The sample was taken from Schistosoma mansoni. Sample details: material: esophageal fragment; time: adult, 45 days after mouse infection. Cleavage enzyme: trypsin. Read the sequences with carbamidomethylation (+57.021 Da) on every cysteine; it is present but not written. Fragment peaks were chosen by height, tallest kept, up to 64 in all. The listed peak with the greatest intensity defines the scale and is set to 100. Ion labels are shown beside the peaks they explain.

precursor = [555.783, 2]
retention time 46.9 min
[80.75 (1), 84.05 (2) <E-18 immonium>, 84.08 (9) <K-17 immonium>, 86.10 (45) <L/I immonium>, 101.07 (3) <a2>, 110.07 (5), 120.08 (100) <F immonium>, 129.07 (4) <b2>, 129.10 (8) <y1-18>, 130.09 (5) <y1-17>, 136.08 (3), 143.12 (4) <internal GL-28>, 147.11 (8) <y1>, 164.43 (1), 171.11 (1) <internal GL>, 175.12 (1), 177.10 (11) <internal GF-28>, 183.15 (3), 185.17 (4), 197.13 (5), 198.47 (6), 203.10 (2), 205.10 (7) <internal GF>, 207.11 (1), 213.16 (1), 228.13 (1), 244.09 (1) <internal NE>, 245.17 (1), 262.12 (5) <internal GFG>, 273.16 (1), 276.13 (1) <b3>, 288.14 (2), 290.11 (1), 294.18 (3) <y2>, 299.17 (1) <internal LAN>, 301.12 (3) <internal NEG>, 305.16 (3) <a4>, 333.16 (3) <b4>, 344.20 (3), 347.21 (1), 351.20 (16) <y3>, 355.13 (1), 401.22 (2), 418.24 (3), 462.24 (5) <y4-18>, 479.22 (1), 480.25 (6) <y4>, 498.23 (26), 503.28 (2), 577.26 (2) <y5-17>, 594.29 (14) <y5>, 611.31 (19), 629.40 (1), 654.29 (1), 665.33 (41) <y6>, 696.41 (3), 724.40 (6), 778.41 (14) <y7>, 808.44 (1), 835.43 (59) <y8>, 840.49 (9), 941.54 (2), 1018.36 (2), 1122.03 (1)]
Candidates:
#1 AGFGLANEGFK	0.99
Chemical formula: C51H75N13O15; Explained intensity: 76%; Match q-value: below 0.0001; From protein: Succinate dehydrogenase [ubiquinone] flavoprotein subunit, mitochondrial (G4LY63); Location: 59-69; Taxon: Schistosoma mansoni